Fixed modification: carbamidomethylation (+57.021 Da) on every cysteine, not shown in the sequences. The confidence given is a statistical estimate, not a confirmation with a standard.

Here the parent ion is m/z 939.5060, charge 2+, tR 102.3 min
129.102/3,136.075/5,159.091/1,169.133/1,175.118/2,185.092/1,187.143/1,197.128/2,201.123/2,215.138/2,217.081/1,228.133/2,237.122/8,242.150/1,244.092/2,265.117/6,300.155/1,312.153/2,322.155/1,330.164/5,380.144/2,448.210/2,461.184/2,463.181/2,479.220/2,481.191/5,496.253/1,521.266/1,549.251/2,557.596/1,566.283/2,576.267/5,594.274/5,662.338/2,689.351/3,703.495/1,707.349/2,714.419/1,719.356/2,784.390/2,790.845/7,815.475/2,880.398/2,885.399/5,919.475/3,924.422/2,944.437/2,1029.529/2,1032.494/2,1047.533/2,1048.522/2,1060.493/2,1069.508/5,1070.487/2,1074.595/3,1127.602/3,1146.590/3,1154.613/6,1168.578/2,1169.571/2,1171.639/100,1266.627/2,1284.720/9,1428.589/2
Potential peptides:
1) TYTDLLPGTTTAVQQLR	confident, 98%
Mods: none; Formula: C82H136N22O28; Calculated mass: 1876.9894 Da; Precursor error: +4.3 ppm; Share of listed intensity explained: 67%; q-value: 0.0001; From protein: Phosphonoacetaldehyde hydrolase (MEDL_19683, A0A8S3R7M8); Observed mass: 1876.997 Da; Order taken from the database: T1-Y2, T3-D4, G8-T10, A12-L16
Peak annotations: 136.075 [imm. Y], 175.118 [y1], 217.081 [int TD], 228.133 [int VQ], 237.122 [a2], 242.150 [int QL], 265.117 [b2], 312.153 [int TDL-H2O], 330.164 [int TDL], 380.144 [int YTD], 463.181 [b4-H2O], 481.191 [b4], 566.283 [a5], 576.267 [b5-H2O], 594.274 [b5], 689.351 [b6-H2O], 707.349 [b6], 714.419 [y6], 815.475 [y7], 1074.595 [y10], 1154.613 [y11-NH3], 1171.639 [y11], 1284.720 [y12]

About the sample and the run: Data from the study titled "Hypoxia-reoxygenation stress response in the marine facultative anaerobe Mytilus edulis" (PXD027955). Sample source (organism): Mytilus edulis. Sample conditions: material: digestive gland mitochondria; extract: phosphoprotein enrichment; treatment: normoxic control. The proteins underwent trypsin digestion. Run on Q Exactive.